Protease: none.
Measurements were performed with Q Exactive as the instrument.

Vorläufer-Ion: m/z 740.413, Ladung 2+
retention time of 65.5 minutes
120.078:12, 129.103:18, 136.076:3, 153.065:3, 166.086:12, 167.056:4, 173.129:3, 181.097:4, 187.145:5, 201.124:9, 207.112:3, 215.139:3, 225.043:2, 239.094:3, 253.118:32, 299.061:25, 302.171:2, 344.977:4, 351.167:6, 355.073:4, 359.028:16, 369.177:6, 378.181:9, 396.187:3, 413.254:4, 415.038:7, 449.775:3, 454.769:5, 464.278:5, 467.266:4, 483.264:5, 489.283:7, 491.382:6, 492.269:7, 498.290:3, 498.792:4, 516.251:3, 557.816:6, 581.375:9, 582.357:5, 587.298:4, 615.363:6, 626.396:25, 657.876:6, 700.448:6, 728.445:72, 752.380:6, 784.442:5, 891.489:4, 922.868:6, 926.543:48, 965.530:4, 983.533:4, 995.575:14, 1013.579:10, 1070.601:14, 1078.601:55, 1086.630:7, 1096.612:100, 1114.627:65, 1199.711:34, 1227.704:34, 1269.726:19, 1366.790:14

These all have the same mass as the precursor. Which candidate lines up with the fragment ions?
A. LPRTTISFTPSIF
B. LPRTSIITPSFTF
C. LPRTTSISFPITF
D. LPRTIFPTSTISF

LPRTIFPTSTISF, option D. Matched b and y fragment ions: 4 for A, 2 for B, 2 for C and 12 for D.

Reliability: 0.99
Peak identities: 120.078 = immonium F | 166.086 = y1 | 173.129 = IS-CO internal | 187.145 = TI-CO internal | 201.124 = IS internal | 215.139 = TI internal | 253.118 = y2 | 302.171 = STI internal | 413.254 = b7²⁺ | 454.769 = b8-H2O²⁺ | 498.290 = b9-H2O²⁺ | 557.816 = b10²⁺ | 581.375 = b5 | 615.363 = PRTIF internal | 657.876 = b12²⁺ | 700.448 = a6 | 728.445 = b6 | 752.380 = y7 | 926.543 = b8 | 995.575 = b9-H2O | 1013.579 = b9 | 1086.630 = a10 | 1096.612 = b10-H2O | 1114.627 = b10 | 1199.711 = a11 | 1227.704 = b11